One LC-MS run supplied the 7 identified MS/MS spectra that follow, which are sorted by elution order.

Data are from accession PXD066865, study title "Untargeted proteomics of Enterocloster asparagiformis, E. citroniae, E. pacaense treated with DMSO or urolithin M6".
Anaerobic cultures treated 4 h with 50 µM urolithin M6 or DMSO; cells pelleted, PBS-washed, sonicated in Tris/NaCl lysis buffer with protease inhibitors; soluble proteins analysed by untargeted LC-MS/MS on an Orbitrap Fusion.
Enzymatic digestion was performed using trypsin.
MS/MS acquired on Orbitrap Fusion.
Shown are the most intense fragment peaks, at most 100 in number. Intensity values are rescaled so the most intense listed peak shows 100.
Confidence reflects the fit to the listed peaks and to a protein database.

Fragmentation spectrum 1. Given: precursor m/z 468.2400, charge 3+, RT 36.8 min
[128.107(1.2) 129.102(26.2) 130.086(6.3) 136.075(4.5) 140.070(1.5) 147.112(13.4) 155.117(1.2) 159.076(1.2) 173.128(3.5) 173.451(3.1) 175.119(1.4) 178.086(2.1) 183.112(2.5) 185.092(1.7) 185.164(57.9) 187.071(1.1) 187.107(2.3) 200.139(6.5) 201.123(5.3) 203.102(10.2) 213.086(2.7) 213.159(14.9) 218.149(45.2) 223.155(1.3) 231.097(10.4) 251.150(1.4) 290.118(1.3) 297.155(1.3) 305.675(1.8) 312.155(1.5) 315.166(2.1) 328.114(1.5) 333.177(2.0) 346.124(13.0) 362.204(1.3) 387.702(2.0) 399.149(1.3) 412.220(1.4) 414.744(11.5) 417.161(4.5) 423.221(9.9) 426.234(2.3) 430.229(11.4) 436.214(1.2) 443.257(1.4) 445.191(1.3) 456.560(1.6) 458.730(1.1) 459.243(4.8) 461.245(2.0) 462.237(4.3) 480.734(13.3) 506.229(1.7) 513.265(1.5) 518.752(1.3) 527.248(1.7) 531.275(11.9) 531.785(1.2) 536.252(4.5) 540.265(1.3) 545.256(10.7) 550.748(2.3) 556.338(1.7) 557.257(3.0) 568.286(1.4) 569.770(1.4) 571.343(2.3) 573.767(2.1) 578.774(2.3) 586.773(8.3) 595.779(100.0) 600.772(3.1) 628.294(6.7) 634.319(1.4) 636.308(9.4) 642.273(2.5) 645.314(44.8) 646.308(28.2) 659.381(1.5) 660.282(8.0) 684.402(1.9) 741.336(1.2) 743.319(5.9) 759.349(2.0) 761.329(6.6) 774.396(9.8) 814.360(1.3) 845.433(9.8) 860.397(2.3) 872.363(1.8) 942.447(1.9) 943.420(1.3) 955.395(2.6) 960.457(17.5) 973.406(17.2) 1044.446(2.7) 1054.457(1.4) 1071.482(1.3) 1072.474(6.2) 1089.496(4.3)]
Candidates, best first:
1) IVTEDAKDTPDAK - high
Peak assignments:
595.779	y11++
185.164	a2
218.149	y2
645.314	y12++
646.308	y6
129.102	y1-H2O
960.457	y9
213.159	b2
147.112	y1
480.734	y9++
346.124	int TED
531.275	y5
430.229	y4
545.256	y10++
231.097	int TE
203.102	int TE-CO
423.221	y8++
774.396	y7
845.433	y8
636.308	y12-H2O++
586.773	y11-H2O++
628.294	y6-H2O
200.139	y2-H2O
130.086	y1-NH3
1072.474	y10-NH3
201.123	y2-NH3
536.252	y10-H2O++
417.161	int TEDA
1089.496	y10
462.237	prec-H2O+++
213.086	int PD
315.166	y3-H2O
333.177	y3
387.702	y7++
942.447	y9-H2O
185.092	int PD-CO
513.265	y5-H2O
328.114	int TED-H2O
412.220	y4-H2O
540.265	b5-H2O
445.191	int VTED
159.076	int DA-CO
187.071	int DA

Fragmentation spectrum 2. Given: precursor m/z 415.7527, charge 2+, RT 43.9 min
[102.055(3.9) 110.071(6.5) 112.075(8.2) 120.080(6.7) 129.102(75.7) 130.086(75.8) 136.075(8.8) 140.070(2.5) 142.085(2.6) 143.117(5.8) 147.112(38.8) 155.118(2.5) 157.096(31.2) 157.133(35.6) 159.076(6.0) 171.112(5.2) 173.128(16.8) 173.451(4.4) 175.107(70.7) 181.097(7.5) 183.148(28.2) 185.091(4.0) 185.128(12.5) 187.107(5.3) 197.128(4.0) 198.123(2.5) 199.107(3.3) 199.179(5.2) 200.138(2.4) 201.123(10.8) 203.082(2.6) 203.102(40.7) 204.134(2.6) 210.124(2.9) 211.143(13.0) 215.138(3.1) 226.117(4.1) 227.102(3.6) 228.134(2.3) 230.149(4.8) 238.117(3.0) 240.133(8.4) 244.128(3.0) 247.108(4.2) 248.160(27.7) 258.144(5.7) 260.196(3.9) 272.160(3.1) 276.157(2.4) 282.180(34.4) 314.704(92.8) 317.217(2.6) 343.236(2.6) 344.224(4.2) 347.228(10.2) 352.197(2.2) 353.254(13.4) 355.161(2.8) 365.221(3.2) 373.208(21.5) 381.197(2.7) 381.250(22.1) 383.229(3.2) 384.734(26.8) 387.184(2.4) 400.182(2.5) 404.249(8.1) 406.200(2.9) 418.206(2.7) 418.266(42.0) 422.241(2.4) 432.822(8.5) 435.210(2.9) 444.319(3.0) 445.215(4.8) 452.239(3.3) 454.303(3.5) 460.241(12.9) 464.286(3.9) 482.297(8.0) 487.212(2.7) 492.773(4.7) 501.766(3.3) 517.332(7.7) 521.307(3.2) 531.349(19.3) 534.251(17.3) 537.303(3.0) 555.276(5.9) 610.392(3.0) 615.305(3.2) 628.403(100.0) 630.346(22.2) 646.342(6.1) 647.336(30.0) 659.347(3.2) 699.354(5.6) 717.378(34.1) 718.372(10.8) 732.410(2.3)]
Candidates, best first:
1) TTPIAVTK - high
Peak assignments:
628.403	y6
314.704	y6++
130.086	y1-NH3
129.102	y1-H2O
175.107	a2
418.266	y4
203.102	b2
147.112	y1
157.133	int IA-CO
282.180	int PIA
183.148	int PI-CO
248.160	y2
381.250	int PIAV
531.349	y5
211.143	int PI
185.128	int IA
201.123	y4-NH3++
347.228	y3
482.297	int PIAVT
181.097	int TP-H2O
143.117	int AV-CO
171.112	int AV
230.149	y2-H2O
185.091	b2-H2O
199.107	int TP
383.229	int TPIA
272.160	a3
610.392	y6-H2O

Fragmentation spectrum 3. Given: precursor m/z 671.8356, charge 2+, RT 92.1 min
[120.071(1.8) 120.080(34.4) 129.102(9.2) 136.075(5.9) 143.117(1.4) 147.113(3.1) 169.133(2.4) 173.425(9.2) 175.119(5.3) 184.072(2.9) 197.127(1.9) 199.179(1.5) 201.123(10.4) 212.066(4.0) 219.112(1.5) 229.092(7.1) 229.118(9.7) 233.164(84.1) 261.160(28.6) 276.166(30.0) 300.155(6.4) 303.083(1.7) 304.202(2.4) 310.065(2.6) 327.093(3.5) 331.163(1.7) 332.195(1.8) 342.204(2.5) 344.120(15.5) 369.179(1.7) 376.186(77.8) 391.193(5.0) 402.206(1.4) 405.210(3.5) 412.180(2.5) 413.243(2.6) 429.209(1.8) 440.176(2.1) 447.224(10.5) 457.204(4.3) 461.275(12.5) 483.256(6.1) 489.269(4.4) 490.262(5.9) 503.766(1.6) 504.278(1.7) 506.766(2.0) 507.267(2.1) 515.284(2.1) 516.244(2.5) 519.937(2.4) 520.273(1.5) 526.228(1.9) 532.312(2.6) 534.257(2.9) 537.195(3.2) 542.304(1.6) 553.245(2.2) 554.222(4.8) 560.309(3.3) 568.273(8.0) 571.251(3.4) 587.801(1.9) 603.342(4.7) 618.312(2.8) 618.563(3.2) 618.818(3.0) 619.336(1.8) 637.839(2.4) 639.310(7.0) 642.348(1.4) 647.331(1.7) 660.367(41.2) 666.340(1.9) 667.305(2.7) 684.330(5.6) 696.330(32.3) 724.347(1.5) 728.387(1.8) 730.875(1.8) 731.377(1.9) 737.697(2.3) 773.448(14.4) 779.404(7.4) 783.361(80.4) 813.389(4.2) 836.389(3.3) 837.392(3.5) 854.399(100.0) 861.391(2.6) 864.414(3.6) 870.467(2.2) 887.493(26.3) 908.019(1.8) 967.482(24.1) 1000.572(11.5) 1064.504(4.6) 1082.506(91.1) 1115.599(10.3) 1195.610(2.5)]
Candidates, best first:
1) FIDIASGAYETR - high
Peak assignments:
854.399	y8
1082.506	y10
233.164	a2
783.361	y7
376.186	b3
120.080	imm. F
696.330	y6
276.166	y2
261.160	b2
967.482	y9
461.275	a4
201.123	int ID-CO
229.118	int ID
568.273	y4
639.310	y5
300.155	int DIA
136.075	imm. Y
175.119	y1
1064.504	y10-H2O
489.269	b4
405.210	y3
837.392	y8-H2O isotope
560.309	b5
836.389	y8-H2O
532.312	a5
342.204	int IDI
Likely also present: NNDLNIGLVDTR (2+), giving b2 229.092, b3 344.120, y3 391.193, b4 457.204, y4 490.262, y5 603.342, y6 660.367, b6 684.330, y7 773.448, y8 887.493, y9 1000.572, y10 1115.599

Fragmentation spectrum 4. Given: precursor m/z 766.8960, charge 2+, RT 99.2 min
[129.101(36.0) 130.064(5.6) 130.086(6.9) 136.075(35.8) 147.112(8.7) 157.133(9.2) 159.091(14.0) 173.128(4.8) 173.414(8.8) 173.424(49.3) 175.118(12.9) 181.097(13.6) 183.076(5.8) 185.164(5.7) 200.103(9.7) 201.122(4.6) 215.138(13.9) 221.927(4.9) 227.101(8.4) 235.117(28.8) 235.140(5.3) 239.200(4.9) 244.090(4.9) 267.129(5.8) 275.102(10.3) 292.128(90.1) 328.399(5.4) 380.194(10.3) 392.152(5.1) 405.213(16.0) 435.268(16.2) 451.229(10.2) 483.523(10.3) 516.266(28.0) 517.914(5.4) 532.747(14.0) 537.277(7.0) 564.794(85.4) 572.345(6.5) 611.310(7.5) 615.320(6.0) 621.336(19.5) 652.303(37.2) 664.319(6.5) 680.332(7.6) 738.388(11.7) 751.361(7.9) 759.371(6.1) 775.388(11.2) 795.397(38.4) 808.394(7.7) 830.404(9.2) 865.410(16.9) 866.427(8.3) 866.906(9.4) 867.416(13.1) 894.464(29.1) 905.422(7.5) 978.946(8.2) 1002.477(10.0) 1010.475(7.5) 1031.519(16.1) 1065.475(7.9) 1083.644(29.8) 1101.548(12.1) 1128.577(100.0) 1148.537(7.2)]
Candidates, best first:
1) YQIPHVSTGDIFR - high
Peak assignments:
1128.577	y10
292.128	b2
564.794	y10++
795.397	y7
136.075	imm. Y
894.464	y8
235.117	int PH
516.266	y9++
621.336	y11++
435.268	y3
1031.519	y9
405.213	b3
175.118	y1
738.388	b6
275.102	b2-NH3
808.394	b7-NH3

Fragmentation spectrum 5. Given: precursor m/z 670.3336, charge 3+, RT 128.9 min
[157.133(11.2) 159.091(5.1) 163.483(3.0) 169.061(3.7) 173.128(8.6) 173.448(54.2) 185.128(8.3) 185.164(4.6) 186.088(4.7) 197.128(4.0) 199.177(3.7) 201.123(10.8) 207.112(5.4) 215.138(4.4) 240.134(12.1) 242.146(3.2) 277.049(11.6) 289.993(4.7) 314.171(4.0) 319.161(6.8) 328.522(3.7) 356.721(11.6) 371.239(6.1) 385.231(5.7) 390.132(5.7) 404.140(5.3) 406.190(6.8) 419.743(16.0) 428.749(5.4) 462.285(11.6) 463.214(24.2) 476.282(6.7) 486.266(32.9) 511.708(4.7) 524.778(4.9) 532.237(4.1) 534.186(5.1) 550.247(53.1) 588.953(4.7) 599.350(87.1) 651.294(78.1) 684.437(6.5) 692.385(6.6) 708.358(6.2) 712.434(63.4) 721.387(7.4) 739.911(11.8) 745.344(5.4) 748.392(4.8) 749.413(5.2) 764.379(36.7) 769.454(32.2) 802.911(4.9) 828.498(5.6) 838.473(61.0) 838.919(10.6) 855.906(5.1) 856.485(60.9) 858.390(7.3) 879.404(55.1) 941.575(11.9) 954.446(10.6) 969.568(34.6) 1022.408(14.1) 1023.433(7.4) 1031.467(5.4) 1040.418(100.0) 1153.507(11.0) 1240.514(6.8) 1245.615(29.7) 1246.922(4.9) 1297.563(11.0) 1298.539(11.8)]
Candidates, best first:
1) RLTDLIGSLC[+58.0055]DLTSGSGDK - fairly high
Peak assignments:
1040.418	y10
599.350	b5
651.294	y7
712.434	b6
838.473	b8-H2O
856.485	b8
879.404	y9
550.247	y6
764.379	y8
969.568	b9
486.266	b4
769.454	b7
1245.615	b11
463.214	y5
419.743	b8-H2O++
1022.408	y10-H2O
941.575	a9
277.049	int C[+58.0055]D
356.721	b6++
1297.563	y13
1153.507	y11
201.123	int SL
173.128	int SL-CO
319.161	y3
406.190	y4
476.282	b9-H2O++
684.437	a6
371.239	b3
385.231	b7++
390.132	int LC[+58.0055]D
828.498	a8
428.749	b8++
511.708	y10-H2O++
215.138	int LT
532.237	y6-H2O
197.128	int LT-H2O

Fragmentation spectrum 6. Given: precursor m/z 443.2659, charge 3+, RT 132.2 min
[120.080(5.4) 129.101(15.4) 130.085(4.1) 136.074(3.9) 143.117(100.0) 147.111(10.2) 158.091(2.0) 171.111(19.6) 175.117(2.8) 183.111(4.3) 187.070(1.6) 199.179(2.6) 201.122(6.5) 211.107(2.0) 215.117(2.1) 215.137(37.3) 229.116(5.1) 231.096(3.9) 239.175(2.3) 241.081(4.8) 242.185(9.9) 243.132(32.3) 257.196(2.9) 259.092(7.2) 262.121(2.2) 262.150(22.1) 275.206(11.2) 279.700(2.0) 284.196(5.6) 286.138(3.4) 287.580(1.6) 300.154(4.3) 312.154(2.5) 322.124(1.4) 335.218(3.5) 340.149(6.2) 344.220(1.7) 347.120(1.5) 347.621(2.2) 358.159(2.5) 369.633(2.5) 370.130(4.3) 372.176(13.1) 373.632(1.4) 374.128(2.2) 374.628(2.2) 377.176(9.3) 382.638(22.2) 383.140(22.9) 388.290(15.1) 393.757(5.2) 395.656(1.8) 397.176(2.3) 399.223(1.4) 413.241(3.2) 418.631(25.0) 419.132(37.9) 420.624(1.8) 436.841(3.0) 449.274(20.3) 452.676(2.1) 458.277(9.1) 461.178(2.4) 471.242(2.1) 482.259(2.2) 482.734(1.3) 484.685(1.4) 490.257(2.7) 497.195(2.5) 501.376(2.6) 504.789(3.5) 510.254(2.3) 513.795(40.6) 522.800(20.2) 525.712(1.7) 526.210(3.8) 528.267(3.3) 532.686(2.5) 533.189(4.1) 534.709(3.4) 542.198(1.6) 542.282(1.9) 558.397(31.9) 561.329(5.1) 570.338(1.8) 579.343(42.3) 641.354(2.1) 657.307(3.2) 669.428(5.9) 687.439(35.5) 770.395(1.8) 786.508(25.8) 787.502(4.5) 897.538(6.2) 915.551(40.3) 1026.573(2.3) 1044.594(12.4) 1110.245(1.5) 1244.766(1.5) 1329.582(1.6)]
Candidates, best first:
1) GLLEEVEGILKK - high
Peak assignments:
143.117	a2
579.343	y10++
513.795	y9-H2O++
915.551	y8
215.137	int LE-CO
687.439	y6
243.132	int LE
558.397	y5
786.508	y7
449.274	y8-H2O++
522.800	y9++
171.111	b2
129.101	y1-H2O
388.290	y3
372.176	int LEE
1044.594	y9
275.206	y2
147.111	y1
242.185	int LK
458.277	y8++
259.092	int EE
201.122	int EV-CO
897.538	y8-H2O
340.149	int EEV-H2O
669.428	y6-H2O
284.196	b3
393.757	y7++
229.116	int EV
241.081	int EE-H2O
300.154	int EGI
130.085	y1-NH3
231.096	int EE-CO
335.218	y6-H2O++
286.138	int VEG
413.241	b4
257.196	y2-H2O
501.376	y4
358.159	int EEV
1026.573	y9-H2O
641.354	b6
471.242	int LEEV
211.107	int EV-H2O
279.700	y5++
542.282	b5
570.338	y10-H2O++
770.395	b7
344.220	y6++
187.070	int EG
399.223	int VEGI

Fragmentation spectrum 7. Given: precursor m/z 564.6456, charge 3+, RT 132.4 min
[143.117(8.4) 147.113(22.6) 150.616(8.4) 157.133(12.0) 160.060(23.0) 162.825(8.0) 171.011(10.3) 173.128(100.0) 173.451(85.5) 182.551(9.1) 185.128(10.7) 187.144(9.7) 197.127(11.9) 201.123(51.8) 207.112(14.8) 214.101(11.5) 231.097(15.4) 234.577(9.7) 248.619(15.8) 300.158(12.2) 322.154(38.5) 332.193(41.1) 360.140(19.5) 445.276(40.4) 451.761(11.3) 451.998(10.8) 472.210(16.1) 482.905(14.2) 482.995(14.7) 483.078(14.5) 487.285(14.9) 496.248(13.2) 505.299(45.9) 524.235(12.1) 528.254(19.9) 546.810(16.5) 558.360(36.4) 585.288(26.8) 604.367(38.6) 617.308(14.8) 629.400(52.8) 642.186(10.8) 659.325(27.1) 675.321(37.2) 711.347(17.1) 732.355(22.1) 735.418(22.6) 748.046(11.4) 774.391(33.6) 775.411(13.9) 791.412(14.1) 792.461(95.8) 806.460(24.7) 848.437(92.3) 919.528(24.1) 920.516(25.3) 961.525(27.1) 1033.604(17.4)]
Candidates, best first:
1) SIVTEELQYALLGQK - high
Peak assignments:
173.128	a2
792.461	y7
629.400	y6
201.123	b2
332.193	y3
445.276	y4
558.360	y5
659.325	b6
920.516	y8
147.113	y1
360.140	int TEE
1033.604	y9